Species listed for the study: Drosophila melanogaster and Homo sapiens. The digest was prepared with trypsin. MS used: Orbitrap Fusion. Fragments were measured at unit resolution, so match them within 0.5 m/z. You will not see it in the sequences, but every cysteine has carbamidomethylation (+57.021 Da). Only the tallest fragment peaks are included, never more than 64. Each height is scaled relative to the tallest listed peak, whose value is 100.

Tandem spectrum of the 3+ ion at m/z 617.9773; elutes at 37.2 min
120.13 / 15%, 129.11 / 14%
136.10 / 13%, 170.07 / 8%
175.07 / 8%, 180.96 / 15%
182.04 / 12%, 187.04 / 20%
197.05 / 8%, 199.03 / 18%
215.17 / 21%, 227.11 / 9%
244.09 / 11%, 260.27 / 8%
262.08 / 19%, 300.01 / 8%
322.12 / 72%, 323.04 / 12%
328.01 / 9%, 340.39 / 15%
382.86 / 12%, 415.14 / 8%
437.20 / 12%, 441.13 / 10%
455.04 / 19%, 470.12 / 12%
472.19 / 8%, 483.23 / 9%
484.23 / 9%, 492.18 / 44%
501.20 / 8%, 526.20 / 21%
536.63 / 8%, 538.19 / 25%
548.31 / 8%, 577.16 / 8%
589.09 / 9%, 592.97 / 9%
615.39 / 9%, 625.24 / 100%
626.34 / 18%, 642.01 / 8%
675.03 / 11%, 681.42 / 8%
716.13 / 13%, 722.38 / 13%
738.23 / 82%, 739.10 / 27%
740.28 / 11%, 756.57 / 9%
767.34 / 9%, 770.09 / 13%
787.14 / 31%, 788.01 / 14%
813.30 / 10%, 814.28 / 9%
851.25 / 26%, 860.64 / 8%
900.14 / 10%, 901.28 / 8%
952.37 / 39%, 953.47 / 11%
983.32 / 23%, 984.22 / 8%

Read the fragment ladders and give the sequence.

The precursor appears at m/z 617.9773 with charge 3+; its neutral mass is 1850.910 Da.

We read the y series from the C-terminus, starting from water plus a proton (19.018):
y1 175.07: +156.05 = R
y2 322.12: +147.05 = F
y3 437.20: +115.08 = D
y4 538.19: +100.99 = T
y5 625.24: +87.05 = S
y6 738.23: +112.99 = L/I
y7 851.25: +113.02 = L/I
y8 952.37: +101.12 = T
Spacing between the final y ion and MH+: 899.55 = an unassigned stretch

The b ions, taken from the N-terminus, build up from a proton (1.007):
b2 262.08: +261.07 = possibly C(+57.02) + T, or F + N, or M(+15.99) + N
b4 472.19: +210.11 = possibly L/I + P
b6 716.13: +243.94 = possibly D + E, or F + P, or L/I + M, or M(+15.99) + P
b7 787.14: +71.01 = A
b8 900.14: +113.00 = L/I

These singly charged ions give only part of the sequence: [261.07 Da][210.11 Da][243.94 Da]ALTLLSTDFR. Mass does not tell L from I, so L stands for either.

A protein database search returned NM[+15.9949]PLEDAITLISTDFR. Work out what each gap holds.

261.07 Da is NM[+15.9949], whose residues add up to 261.078.
210.11 Da is PL, whose residues add up to 210.137.
243.94 Da is ED, whose residues add up to 244.070.
The whole peptide comes to 1850.908 Da, against 1850.910 measured.

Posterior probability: 0.99
Assignments:
y1: 175.07
y2: 322.12
y3: 437.20
y4: 538.19
y5: 625.24
y6: 738.23
y7: 851.25
y8: 952.37
b2: 262.08
b4: 472.19
b6: 716.13
b7: 787.14
b8: 900.14
b9^2+: 501.20
b4-17: 455.04
b7-17: 770.09
b9-18^2+: 492.18
imm(F): 120.13
y6 isotope: 739.10
b7 isotope: 788.01
y8 isotope: 953.47